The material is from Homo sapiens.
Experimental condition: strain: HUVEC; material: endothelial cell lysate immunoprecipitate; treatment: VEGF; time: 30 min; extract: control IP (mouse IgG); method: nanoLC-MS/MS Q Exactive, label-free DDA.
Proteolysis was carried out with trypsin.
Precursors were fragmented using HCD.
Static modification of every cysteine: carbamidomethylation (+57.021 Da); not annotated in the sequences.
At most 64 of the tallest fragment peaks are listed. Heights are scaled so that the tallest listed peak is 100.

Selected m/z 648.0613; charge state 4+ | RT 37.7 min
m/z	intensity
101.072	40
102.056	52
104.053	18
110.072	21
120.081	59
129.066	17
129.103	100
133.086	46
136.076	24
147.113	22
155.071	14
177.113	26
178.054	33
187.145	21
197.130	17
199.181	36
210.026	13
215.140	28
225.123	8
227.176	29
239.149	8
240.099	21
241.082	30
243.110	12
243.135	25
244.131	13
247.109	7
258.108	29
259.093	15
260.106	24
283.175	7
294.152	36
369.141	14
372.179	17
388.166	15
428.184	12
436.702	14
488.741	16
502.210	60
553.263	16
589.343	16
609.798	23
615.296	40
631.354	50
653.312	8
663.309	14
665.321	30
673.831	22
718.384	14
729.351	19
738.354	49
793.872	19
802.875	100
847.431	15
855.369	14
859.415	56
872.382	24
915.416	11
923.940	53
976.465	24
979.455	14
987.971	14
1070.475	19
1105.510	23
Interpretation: MQQNIQELEEQLEEEESARQK - 99%
Modified residues: none; Chemical formula: C105H173N31O43S; Monoisotopic mass: 2588.2024 Da; Precursor error: +5.3 ppm; Bond coverage: 16 of 20; Source protein: Myosin-9 (MYH9, P35579); Position in protein: 941-961; Organism: Homo sapiens; Observed mass: 2588.216 Da; Residues whose order the peaks leave open: M1-Q2, S17-Q20
Peak identities:
101.072	40	imm Q
102.056	52	imm E
104.053	18	imm M
110.072	21	n/a
120.081	59	n/a
129.066	17	n/a
129.103	100	y1-H2O
133.086	46	n/a
136.076	24	n/a
147.113	22	y1
155.071	14	n/a
177.113	26	n/a
178.054	33	n/a
187.145	21	n/a
197.130	17	n/a
199.181	36	n/a
210.026	13	n/a
215.140	28	internal EL-CO
225.123	8	internal EL-H2O
227.176	29	n/a
239.149	8	n/a
240.099	21	internal QE-H2O
241.082	30	internal EE-H2O
243.110	12	internal QN
243.135	25	internal EL
244.131	13	n/a
247.109	7	n/a
258.108	29	internal QE
259.093	15	internal EE
260.106	24	b2
283.175	7	n/a
294.152	36	n/a
369.141	14	n/a
372.179	17	internal ELE
388.166	15	b3
428.184	12	n/a
436.702	14	n/a
488.741	16	y8 2+
502.210	60	b4
553.263	16	y9 2+
589.343	16	y5
609.798	23	y10 2+
615.296	40	b5
631.354	50	n/a
653.312	8	n/a
663.309	14	n/a
665.321	30	y11-NH3 2+
673.831	22	y11 2+
718.384	14	y6
729.351	19	y12-H2O 2+
738.354	49	y12 2+
793.872	19	y13-H2O 2+
802.875	100	y13 2+
847.431	15	y7
855.369	14	b7-NH3
859.415	56	y14 2+
872.382	24	b7
915.416	11	y15-NH3 2+
923.940	53	y15 2+
976.465	24	y8
979.455	14	y16-NH3 2+
987.971	14	y16 2+
1070.475	19	n/a
1105.510	23	y9